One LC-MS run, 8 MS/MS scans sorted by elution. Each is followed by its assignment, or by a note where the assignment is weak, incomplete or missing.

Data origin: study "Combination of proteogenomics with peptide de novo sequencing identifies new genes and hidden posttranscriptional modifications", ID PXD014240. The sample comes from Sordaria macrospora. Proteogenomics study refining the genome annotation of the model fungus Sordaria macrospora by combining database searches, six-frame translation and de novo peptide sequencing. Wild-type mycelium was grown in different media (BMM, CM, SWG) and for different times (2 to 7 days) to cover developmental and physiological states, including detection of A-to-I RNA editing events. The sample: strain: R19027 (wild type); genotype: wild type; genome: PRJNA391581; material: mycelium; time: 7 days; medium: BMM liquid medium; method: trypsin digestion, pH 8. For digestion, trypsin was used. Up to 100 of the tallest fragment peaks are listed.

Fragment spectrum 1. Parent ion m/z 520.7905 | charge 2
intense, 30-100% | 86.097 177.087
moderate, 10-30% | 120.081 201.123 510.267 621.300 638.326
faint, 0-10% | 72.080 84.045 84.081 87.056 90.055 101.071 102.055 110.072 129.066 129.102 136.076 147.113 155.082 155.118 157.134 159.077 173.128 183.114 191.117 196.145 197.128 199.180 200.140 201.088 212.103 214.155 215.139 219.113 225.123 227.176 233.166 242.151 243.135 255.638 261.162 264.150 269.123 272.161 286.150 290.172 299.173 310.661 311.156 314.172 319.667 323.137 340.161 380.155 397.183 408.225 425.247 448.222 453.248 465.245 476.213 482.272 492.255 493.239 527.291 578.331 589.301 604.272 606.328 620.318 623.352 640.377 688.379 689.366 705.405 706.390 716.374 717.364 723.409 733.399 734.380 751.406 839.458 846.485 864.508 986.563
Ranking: {"QLGPNQILSA": "high, 99%"}
Monoisotopic mass: 1039.5662 Da
Protein: 5-methyltetrahydropteroyltriglutamate--homocysteine S-methyltransferase (SMACR_05345, A0A8S8ZWH3)
Location: 284-293
Annotated peaks:
m/z 84.05: imm Q-NH3
m/z 86.10: imm L/I
m/z 87.06: imm N
m/z 90.06: y1
m/z 101.07: a1
m/z 155.08: internal GP
m/z 159.08: y2-H2O
m/z 173.13: internal LS-CO
m/z 177.09: y2
m/z 183.11: internal LS-H2O
m/z 199.18: internal IL-CO
m/z 201.12: internal LS
m/z 212.10: internal PN
m/z 214.16: a2
m/z 225.12: b2-NH3
m/z 227.18: internal IL
m/z 242.15: b2
m/z 269.12: internal GPN
m/z 272.16: y3-H2O
m/z 290.17: y3
m/z 299.17: b3
m/z 340.16: internal PNQ
m/z 397.18: internal GPNQ
m/z 453.25: internal PNQI
m/z 482.27: a5
m/z 492.26: b5-H2O
m/z 493.24: b5-NH3
m/z 510.27: b5
m/z 620.32: b6-H2O
m/z 621.30: b6-NH3
m/z 638.33: b6
m/z 733.40: b7-H2O
m/z 734.38: b7-NH3
m/z 751.41: b7
m/z 846.49: b8-H2O
m/z 864.51: b8

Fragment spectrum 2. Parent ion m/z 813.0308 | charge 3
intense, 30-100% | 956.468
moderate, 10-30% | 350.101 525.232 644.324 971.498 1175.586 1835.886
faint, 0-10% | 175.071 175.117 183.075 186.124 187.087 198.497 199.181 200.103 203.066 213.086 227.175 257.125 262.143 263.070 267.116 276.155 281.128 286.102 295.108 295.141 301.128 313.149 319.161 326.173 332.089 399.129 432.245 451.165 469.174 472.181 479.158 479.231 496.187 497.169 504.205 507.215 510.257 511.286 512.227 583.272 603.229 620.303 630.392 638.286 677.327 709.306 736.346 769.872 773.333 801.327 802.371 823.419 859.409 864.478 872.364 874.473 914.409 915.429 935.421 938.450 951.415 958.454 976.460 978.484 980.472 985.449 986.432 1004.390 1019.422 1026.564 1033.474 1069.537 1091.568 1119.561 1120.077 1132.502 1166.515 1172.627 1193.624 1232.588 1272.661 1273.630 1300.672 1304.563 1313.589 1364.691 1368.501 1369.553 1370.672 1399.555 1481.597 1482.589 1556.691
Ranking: {"SDM[+15.9949]FAENAWHYIPGGTPDLGKD": "high, 99%"}
Monoisotopic mass: 2436.0692 Da
Annotated peaks:
m/z 175.07: a2
m/z 186.12: internal GK
m/z 203.07: b2
m/z 213.09: internal PD
m/z 262.14: y2
m/z 263.07: internal DM[+15.9949]
m/z 267.12: internal M[+15.9949]F-CO
m/z 286.10: b3-CH4SO
m/z 295.11: internal M[+15.9949]F
m/z 301.13: internal HY
m/z 313.15: internal PGGT
m/z 319.16: y3
m/z 326.17: internal PDL
m/z 332.09: b3-H2O
m/z 350.10: b3
m/z 432.25: y4
m/z 469.17: a4
m/z 479.16: b4-H2O
m/z 497.17: b4
m/z 504.21: b5-CH4SO
m/z 511.29: internal PDLGK
m/z 525.23: internal PGGTPD
m/z 603.23: b10++
m/z 644.32: y6
m/z 769.87: y14-NH3++
m/z 859.41: y9
m/z 938.45: y10-H2O
m/z 956.47: y10
m/z 1069.54: y11
m/z 1166.52: y21-H2O++
m/z 1481.60: b12
m/z 1482.59: b12 M+1

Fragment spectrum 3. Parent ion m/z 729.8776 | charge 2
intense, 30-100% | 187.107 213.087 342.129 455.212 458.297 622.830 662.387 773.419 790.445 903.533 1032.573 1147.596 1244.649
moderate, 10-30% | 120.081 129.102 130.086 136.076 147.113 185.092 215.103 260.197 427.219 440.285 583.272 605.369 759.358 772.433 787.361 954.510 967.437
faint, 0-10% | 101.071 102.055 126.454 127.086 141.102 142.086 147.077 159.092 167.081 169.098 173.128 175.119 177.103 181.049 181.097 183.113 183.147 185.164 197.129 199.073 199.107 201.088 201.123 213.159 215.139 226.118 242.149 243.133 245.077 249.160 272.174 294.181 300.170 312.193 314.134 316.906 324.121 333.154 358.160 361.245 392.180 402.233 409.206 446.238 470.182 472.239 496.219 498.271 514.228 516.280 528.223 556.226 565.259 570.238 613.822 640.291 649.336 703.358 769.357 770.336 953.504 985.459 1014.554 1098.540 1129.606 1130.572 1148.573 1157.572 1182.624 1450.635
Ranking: {"DVPDEIQGFPTIK": "high, 99%"}
Monoisotopic mass: 1457.7402 Da
Protein: Protein disulfide-isomerase (SMACR_00384, A0A8S8ZR77)
Location: 422-434
Annotated peaks:
m/z 101.07: imm Q
m/z 102.06: imm E
m/z 120.08: imm F
m/z 129.10: y1-H2O
m/z 130.09: y1-NH3
m/z 147.11: y1
m/z 181.10: internal PT-H2O
m/z 185.09: internal PD-CO
m/z 187.11: a2
m/z 197.13: internal VP
m/z 199.11: internal PT
m/z 213.09: internal PD
m/z 215.10: b2
m/z 215.14: internal TI
m/z 242.15: internal IQ
m/z 243.13: internal EI
m/z 245.08: internal DE
m/z 260.20: y2
m/z 294.18: internal PTI-H2O
m/z 312.19: internal PTI
m/z 324.12: internal PDE-H2O
m/z 333.15: internal QGF
m/z 342.13: internal PDE
m/z 358.16: internal DEI
m/z 361.25: y3
m/z 440.29: y4-H2O
m/z 446.24: internal IQGF
m/z 455.21: internal PDEI
m/z 458.30: y4
m/z 556.23: b5
m/z 583.27: internal PDEIQ
m/z 605.37: y5
m/z 613.82: y11-H2O++
m/z 622.83: y11++
m/z 640.29: internal PDEIQG
m/z 662.39: y6
m/z 772.43: y7-H2O
m/z 773.42: y7-NH3
m/z 790.45: y7
m/z 903.53: y8
m/z 1014.55: y9-H2O
m/z 1032.57: y9
m/z 1130.57: y10-NH3
m/z 1147.60: y10
m/z 1244.65: y11

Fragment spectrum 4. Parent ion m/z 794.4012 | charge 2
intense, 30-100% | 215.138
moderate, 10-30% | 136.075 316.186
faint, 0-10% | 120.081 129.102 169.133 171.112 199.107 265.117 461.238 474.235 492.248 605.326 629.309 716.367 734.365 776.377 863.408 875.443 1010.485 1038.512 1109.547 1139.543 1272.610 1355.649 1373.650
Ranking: {"AYKELEEFVYTPV": "high, 99%"}
Monoisotopic mass: 1586.7868 Da
Protein: guanylate kinase (SMACR_01050, A0A8S8ZW15)
Location: 200-212
Annotated peaks:
m/z 120.08: imm F
m/z 136.08: imm Y
m/z 171.11: internal TP-CO
m/z 199.11: internal TP
m/z 215.14: y2
m/z 265.12: internal YT
m/z 316.19: y3
m/z 461.24: y4-H2O
m/z 474.24: b4-H2O
m/z 492.25: b4
m/z 605.33: b5
m/z 716.37: b6-H2O
m/z 734.37: b6
m/z 863.41: b7
m/z 1010.49: b8
m/z 1109.55: b9
m/z 1272.61: b10
m/z 1355.65: b11-H2O
m/z 1373.65: b11

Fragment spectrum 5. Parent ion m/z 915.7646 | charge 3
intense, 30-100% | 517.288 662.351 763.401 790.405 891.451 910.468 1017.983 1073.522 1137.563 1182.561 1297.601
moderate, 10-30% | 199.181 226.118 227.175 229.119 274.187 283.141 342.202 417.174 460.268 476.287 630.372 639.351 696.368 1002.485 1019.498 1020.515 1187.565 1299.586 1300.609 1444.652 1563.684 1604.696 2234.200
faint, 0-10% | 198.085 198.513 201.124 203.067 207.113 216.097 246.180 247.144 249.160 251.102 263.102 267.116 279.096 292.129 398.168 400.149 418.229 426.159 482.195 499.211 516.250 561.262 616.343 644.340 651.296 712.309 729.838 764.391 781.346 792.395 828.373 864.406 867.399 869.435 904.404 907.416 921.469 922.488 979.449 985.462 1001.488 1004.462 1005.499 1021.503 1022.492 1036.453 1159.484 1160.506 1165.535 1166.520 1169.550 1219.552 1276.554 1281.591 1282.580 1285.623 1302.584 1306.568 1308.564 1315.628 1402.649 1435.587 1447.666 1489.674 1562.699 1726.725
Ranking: {"KLYAYGPQTDYFDYQTC[+57.0215]IGWVR via the M+1 peak": "high, 99%"}
Monoisotopic mass: 2743.2741 Da
Protein: Glycosyl hydrolase family 13 catalytic domain-containing protein (SMACR_08188, A0A8S8ZMW5)
Location: 432-453
Annotated peaks:
m/z 226.12: internal PQ
m/z 251.10: internal DY-CO
m/z 263.10: internal FD
m/z 274.19: y2
m/z 279.10: internal DY
m/z 283.14: internal GPQ
m/z 292.13: internal YQ
m/z 398.17: internal YAY
m/z 460.27: y3
m/z 476.29: b4
m/z 517.29: y4
m/z 630.37: y5
m/z 639.35: b5
m/z 696.37: b6
m/z 790.41: y6
m/z 891.45: y7
m/z 921.47: b8
m/z 1001.49: y8-H2O
m/z 1002.49: y8-NH3
m/z 1005.50: b9-NH3
m/z 1019.50: y8
m/z 1137.56: b10
m/z 1165.54: y9-NH3
m/z 1182.56: y9
m/z 1297.60: y10
m/z 1299.59: y21-H2O++
m/z 1300.61: b11
m/z 1444.65: y11
m/z 1447.67: b12
m/z 1562.70: b13

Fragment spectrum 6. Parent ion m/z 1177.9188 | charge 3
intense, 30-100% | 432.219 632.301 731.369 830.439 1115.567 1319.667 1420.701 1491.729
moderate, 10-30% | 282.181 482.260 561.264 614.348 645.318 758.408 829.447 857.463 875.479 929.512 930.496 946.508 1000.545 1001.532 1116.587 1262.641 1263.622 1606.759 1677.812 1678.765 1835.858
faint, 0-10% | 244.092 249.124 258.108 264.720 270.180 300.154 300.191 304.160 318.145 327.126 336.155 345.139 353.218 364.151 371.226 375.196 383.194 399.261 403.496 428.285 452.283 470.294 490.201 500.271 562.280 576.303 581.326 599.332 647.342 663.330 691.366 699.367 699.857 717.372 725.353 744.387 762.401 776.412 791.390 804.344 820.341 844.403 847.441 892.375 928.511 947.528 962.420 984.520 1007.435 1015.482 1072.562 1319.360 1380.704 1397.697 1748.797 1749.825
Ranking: {"VTVVAEYLASGVDQTYSAADATGFDAVVVAEGAER": "fairly high, 90%"}
Monoisotopic mass: 3530.7053 Da
Protein: Catalase (SMACR_06468, A0A8S8ZN54)
Location: 599-633
Annotated peaks:
m/z 244.09: internal DQ
m/z 258.11: internal AAD
m/z 270.18: internal VVA
m/z 282.18: b3-H2O
m/z 300.15: internal VAE
m/z 300.19: b3
m/z 304.16: y2
m/z 345.14: internal DQT
m/z 364.15: internal AEY
m/z 371.23: internal TVVA
m/z 375.20: y3
m/z 399.26: b4
m/z 432.22: y4
m/z 452.28: b5-H2O
m/z 470.29: b5
m/z 561.26: y5
m/z 581.33: b6-H2O
m/z 599.33: b6
m/z 632.30: y6
m/z 731.37: y7
m/z 744.39: b7-H2O
m/z 762.40: b7
m/z 830.44: y8
m/z 857.46: b8-H2O
m/z 875.48: b8
m/z 928.51: b9-H2O
m/z 929.51: y9
m/z 946.51: b9
m/z 1000.55: y10
m/z 1072.56: b11-H2O
m/z 1115.57: y11
m/z 1262.64: y12
m/z 1319.67: y13
m/z 1420.70: y14
m/z 1491.73: y15
m/z 1606.76: y16
m/z 1677.81: y17
m/z 1835.86: y19

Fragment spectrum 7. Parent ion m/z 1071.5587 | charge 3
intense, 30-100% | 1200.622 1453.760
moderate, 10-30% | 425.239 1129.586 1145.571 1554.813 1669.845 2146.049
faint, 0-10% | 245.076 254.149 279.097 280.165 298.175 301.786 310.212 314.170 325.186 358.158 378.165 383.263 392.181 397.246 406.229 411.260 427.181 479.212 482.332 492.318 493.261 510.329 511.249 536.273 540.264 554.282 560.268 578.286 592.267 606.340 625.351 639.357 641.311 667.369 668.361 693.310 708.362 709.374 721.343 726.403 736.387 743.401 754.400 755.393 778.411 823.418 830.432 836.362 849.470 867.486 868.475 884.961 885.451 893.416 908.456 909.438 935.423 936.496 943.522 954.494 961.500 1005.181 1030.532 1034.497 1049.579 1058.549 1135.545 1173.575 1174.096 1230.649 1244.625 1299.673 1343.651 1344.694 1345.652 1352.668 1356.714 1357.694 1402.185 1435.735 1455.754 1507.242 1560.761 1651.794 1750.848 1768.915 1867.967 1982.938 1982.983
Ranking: {"LSPLVDELSLYDVVN[+0.9840]TPGVAADLSHISSTAK": "high, 98%"}
Monoisotopic mass: 3211.6500 Da
Protein: Malate dehydrogenase (SMACR_07106, A0A8S8ZPP0)
Location: 23-53
Annotated peaks:
m/z 245.08: internal DE
m/z 254.15: internal PGV
m/z 279.10: internal YD
m/z 280.17: b3-H2O
m/z 298.18: b3
m/z 310.21: internal PLV
m/z 314.17: internal DVV
m/z 325.19: internal PGVA
m/z 358.16: internal DEL
m/z 378.17: internal YDV
m/z 383.26: a4
m/z 392.18: internal LYD
m/z 397.25: internal SPLV
m/z 406.23: y4
m/z 411.26: b4
m/z 425.24: internal PLVD
m/z 479.21: internal SLYD
m/z 482.33: a5
m/z 492.32: b5-H2O
m/z 493.26: y5
m/z 510.33: b5
m/z 511.25: internal PGVAAD
m/z 554.28: internal PLVDE
m/z 606.34: y6
m/z 625.35: b6
m/z 667.37: internal PLVDEL
m/z 726.40: a7
m/z 736.39: b7-H2O
m/z 743.40: y7
m/z 754.40: b7
m/z 830.43: y8
m/z 849.47: b8-H2O
m/z 867.49: b8
m/z 884.96: y18++
m/z 936.50: b9-H2O
m/z 943.52: y9
m/z 1049.58: b10-H2O
m/z 1058.55: y10
m/z 1129.59: y11
m/z 1173.58: y23++
m/z 1200.62: y12
m/z 1230.65: b11
m/z 1299.67: y13
m/z 1343.65: y26-NH3++
m/z 1356.71: y14
m/z 1435.74: y15-H2O
m/z 1453.76: y15
m/z 1554.81: y16
m/z 1669.85: y17
m/z 1768.92: y18
m/z 1867.97: y19
m/z 1982.98: y20
m/z 2146.05: y21

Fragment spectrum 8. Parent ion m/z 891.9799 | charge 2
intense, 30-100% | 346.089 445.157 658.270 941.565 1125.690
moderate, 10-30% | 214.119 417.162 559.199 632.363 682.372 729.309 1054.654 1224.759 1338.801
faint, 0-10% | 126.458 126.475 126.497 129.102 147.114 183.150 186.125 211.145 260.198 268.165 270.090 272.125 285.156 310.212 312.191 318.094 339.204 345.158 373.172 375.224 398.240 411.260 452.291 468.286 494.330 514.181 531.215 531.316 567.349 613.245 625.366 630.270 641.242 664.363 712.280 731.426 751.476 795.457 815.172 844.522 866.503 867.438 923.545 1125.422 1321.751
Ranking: {"C[+39.9949]AMVNVALPLVTGVDLK": "medium, 70%"}
Annotated peaks:
m/z 129.10: y1-H2O
m/z 147.11: y1
m/z 183.15: internal LP-CO
m/z 186.13: internal VN-CO
m/z 211.15: internal LP
m/z 214.12: internal VN
m/z 260.20: y2
m/z 272.13: internal GVD
m/z 285.16: internal NVA
m/z 310.21: internal PLV
m/z 318.09: a3
m/z 345.16: internal MVN
m/z 346.09: b3
m/z 373.17: internal TGVD
m/z 375.22: y3
m/z 398.24: internal NVAL
m/z 411.26: internal PLVT
m/z 417.16: a4
m/z 445.16: b4
m/z 531.32: y5
m/z 559.20: b5
m/z 567.35: internal PLVTGV
m/z 632.36: y6
m/z 641.24: b6-NH3
m/z 658.27: b6
m/z 712.28: b7-NH3
m/z 729.31: b7
m/z 731.43: y7
m/z 844.52: y8
m/z 941.57: y9
m/z 1054.65: y10
m/z 1125.69: y11
m/z 1224.76: y12
m/z 1338.80: y13